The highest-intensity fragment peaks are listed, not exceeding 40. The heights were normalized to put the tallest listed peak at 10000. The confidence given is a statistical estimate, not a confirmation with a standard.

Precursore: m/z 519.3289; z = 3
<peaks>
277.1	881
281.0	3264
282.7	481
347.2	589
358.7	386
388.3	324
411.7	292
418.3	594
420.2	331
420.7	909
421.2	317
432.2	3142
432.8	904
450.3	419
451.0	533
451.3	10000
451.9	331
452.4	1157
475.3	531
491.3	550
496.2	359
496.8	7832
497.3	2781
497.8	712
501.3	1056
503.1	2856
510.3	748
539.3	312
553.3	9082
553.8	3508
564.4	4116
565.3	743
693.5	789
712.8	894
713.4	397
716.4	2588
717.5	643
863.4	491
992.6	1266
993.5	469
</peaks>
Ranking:
1. [TMTpro]-VLAGAFEIK[TMTpro] - 0.99
Modifications: a TMTpro tag on the N-terminus and a TMTpro tag on K9
Theoretical neutral mass: 1554.9631 Da
Precursor error: +1.2 ppm
Bond coverage: 4 of 8
Protein: Phosphate ABC transporter, periplasmic phosphate-binding protein PstS (KY5_4269c, A0A291QCR3)
Species: Streptomyces formicae
Matched peaks:
282.7 y2(2+)
347.2 y3(2+)
358.7 b5(2+)
420.7 y4(2+)
432.2 b6(2+)
451.3 y1
496.8 b7(2+)
553.3 b8(2+)
564.4 y2
565.3 y2 M+1
693.5 y3
716.4 b5
717.5 b5 M+1
863.4 b6
992.6 b7
993.5 b7 M+1

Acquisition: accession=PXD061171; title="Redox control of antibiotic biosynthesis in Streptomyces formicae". The sample was obtained from Streptomyces formicae. Digestion of the proteins employed trypsin. Note that the data were acquired on Orbitrap Eclipse with CID fragmentation. Fragment tolerance: 0.5 m/z.